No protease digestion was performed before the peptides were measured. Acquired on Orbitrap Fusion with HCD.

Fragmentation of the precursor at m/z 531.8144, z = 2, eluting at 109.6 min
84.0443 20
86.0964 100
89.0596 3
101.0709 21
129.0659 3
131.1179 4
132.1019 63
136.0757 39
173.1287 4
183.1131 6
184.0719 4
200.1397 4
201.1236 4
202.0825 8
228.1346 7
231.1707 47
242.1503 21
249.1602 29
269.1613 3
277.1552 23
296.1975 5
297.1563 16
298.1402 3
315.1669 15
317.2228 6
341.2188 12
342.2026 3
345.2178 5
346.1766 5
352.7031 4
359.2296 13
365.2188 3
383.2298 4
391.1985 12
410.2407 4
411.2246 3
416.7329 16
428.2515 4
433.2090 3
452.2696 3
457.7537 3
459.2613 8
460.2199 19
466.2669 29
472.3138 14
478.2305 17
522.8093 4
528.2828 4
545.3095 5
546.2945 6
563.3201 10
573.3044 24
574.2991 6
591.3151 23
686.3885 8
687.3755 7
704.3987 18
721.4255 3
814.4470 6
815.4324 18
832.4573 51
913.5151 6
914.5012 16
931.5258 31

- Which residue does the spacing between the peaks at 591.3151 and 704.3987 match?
  The two peaks differ by 113.0836; this matches leucine or isoleucine (L/I), residue mass 113.0841.

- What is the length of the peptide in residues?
  9 residues in total.

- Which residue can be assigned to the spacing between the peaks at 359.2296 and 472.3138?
  The separation is 113.0842, consistent with leucine or isoleucine (L/I) at residue mass 113.0841.

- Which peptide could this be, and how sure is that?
  YLNSILQVL [99%]

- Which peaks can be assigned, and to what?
  84.04: Imm-Q-NH3
86.10: Imm-L/I
101.07: Imm-Q
132.10: y1
136.08: Imm-Y
173.13: int. SI-CO
183.11: int. SI-H2O
184.07: int. NS-H2O
200.14: int. LN-CO
201.12: int. SI
202.08: int. NS
228.13: int. LN
231.17: y2
242.15: int. LQ
249.16: a2
277.16: b2
297.16: int. LNS-H2O
315.17: int. LNS
341.22: y3-H2O
342.20: y3-NH3
359.23: y3
391.20: b3
428.25: int. LNSI
460.22: b4-H2O
472.31: y4
478.23: b4
522.81: precursor-H2O++
563.32: a5
573.30: b5-H2O
591.32: b5
686.39: b6-H2O
687.38: b6-NH3
704.40: b6
814.45: b7-H2O
815.43: b7-NH3
832.46: b7
913.52: b8-H2O
914.50: b8-NH3
931.53: b8

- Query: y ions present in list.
  y1, y2, y3 and y4.

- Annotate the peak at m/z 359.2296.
  The peak at m/z 359.2296 is y3: the last 3 residues (QVL), charge 1+.